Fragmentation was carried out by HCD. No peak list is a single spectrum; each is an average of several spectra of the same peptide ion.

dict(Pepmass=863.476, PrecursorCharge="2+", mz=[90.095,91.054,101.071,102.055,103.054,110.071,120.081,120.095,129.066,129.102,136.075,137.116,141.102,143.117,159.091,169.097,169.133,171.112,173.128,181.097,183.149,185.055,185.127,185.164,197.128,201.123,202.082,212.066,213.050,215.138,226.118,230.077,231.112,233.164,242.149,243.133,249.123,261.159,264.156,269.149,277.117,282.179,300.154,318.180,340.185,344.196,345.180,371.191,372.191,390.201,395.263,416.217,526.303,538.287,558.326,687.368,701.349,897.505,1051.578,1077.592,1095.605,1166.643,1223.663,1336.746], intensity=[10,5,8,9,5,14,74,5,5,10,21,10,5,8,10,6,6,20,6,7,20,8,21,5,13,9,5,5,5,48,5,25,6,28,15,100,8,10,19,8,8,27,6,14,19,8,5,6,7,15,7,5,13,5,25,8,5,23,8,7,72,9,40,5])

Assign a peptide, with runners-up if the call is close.
LEFIGAPTPLEYLPR(+10) [very strong]

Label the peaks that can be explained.
101.071 internal GA-CO; 102.055 E immonium; 120.081 F immonium; 129.066 internal GA; 136.075 Y immonium; 141.102 internal AP-CO; 143.117 internal IG-CO; 169.097 internal AP; 171.112 internal IG; 185.127 y1; 215.138 a2; 226.118 internal GAP; 233.164 internal FI-CO; 242.149 internal IGA; 243.133 b2; 249.123 internal EF-CO; 261.159 internal FI; 277.117 internal EF; 282.179 y2; 318.180 internal FIG; 340.185 internal PLE; 372.191 b3-H2O; 390.201 b3; 395.263 y3; 538.287 internal PTPLE; 558.326 y4; 687.368 y5; 701.349 internal PTPLEY; 897.505 y7; 1077.592 y9-H2O; 1095.605 y9; 1166.643 y10; 1223.663 y11; 1336.746 y12

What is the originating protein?
D-cysteine desulfhydrase (dcyD, P76316), residues 12 to 26.